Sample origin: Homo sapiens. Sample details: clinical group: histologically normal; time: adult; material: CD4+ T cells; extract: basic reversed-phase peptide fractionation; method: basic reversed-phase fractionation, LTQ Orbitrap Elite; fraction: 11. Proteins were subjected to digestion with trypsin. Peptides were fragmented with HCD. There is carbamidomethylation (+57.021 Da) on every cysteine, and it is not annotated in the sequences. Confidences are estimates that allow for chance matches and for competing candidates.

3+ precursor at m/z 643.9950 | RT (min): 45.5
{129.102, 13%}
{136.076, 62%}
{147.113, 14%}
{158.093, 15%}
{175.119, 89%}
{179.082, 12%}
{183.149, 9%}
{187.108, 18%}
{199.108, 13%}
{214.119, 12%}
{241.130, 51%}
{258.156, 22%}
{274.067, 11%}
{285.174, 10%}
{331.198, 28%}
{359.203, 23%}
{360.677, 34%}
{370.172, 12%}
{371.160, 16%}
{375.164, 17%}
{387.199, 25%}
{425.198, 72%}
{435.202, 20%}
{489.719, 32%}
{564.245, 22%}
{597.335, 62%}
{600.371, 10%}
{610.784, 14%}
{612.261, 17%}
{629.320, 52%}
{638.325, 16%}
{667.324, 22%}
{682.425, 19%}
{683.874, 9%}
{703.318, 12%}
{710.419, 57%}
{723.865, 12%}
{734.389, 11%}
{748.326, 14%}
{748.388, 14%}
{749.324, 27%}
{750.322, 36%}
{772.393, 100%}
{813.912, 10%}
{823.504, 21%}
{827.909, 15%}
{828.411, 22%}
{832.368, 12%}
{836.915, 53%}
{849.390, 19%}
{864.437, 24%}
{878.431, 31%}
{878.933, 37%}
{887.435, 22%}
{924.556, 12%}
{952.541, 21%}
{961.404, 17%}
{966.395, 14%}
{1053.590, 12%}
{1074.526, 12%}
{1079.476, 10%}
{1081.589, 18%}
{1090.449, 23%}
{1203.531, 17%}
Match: TREPLILEEEREMER (0.99)
Molecular formula: C80H136N24O29S; Monoisotopic mass: 1928.9626 Da; Precursor mass error: +0.3 ppm; Matched intensity: 69%; Observed mass: 1928.963 Da
Assigned peaks: 158.09 = y1-NH3; 175.12 = y1; 241.13 = b2-NH3; 258.16 = b2; 359.20 = a3; 360.68 = y5++; 370.17 = b3-NH3; 387.20 = b3; 425.20 = y6++; 435.20 = y3; 489.72 = y7++; 564.25 = y4; 597.34 = b5; 610.78 = y9++; 638.33 = precursor-NH3+++; 667.32 = y10++; 682.43 = a6; 683.87 = b11++; 703.32 = y5-NH3; 710.42 = b6; 723.87 = y11++; 748.39 = b12++; 772.39 = y12++; 813.91 = b13++; 823.50 = b7; 827.91 = y13-H2O++; 828.41 = y13-H2O++ 13C; 832.37 = y6-NH3; 836.92 = y13++; 849.39 = y6; 878.43 = b14++; 878.93 = b14++ 13C; 924.56 = a8; 952.54 = b8; 961.40 = y7-NH3; 1053.59 = a9; 1081.59 = b9; 1090.45 = y8-NH3; 1203.53 = y9-NH3